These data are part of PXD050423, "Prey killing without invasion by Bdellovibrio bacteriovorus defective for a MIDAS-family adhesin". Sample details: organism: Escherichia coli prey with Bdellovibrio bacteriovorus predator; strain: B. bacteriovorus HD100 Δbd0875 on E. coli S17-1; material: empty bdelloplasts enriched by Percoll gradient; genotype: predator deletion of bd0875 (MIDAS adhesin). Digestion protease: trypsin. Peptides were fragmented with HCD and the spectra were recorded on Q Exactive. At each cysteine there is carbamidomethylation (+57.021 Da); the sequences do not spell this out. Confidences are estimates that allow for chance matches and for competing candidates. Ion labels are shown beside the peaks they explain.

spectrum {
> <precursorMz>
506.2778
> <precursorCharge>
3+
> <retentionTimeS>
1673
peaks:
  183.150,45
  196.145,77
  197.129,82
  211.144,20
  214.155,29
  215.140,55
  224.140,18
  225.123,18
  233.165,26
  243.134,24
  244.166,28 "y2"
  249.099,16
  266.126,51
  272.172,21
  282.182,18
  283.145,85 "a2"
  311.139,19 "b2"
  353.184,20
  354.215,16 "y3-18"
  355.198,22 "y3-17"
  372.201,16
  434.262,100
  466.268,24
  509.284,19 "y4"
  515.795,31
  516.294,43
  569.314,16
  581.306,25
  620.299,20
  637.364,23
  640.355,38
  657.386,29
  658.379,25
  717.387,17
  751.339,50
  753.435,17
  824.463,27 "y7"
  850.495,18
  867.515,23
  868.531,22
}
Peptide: YFTPALTTIHQPK
ID confidence: 0.90
Mods: none | Cleavages seen: 4 of 12 | Order not fixed by the main ion series: Y1-F2, T3-L6, T7-I9, H10-Q11, P12-K13